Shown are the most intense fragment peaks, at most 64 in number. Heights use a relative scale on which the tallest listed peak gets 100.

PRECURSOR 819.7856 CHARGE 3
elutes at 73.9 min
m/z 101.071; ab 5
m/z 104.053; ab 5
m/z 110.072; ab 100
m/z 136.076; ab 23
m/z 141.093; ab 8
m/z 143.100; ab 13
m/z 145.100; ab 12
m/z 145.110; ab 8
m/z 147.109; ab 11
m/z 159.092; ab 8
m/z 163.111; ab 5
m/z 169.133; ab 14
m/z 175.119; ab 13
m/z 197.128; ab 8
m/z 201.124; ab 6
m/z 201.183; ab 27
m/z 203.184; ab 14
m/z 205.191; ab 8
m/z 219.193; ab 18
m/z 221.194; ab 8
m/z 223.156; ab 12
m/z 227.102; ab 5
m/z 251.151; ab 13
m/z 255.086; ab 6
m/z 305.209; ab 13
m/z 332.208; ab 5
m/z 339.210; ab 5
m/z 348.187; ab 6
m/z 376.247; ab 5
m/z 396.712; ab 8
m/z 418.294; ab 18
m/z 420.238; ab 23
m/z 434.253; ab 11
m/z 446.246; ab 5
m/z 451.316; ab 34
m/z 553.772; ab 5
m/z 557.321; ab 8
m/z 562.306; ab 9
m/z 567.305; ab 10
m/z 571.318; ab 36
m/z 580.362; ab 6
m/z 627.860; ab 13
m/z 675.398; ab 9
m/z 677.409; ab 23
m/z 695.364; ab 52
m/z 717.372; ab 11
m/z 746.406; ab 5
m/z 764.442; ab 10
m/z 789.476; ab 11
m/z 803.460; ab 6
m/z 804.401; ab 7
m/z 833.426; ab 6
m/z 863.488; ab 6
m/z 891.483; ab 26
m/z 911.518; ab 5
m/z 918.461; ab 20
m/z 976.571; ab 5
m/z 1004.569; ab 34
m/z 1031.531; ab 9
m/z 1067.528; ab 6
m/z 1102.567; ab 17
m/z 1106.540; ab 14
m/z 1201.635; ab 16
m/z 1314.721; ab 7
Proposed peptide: [+304.2054]-EQLQDMGLVDLFSPEK[+304.2054]
How sure: strong
Lower-ranked matches: n/a
Molecular formula: C95[13C]14H177N25[15N]2O34S
Theoretical neutral mass: 2456.3082 Da
Mass error: +10.9 ppm
Explained intensity: 21%
Protein: Antithrombin-III (SERPINC1, P01008)
Location: 365-380
Species: Homo sapiens
Marked peaks: 451.32 (y1) | 580.36 (y2) | 677.41 (y3) | 339.21 (y3++) | 764.44 (y4) | 911.52 (y5) | 434.25 (b1) | 562.31 (b2) | 675.40 (b3) | 803.46 (b4) | 1106.54 (b7) | 1031.53 (b6-H2O) | 1201.64 (b8-H2O) | 101.07 (imm(Q)) | 104.05 (imm(M)) | 305.21 (tag ion)

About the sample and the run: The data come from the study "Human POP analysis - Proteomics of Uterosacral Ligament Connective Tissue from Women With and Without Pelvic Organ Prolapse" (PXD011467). Sample from Homo sapiens. Sample conditions: material: uterosacral ligament connective tissue. Protease for the digest: trypsin. The spectra were recorded on Q Exactive.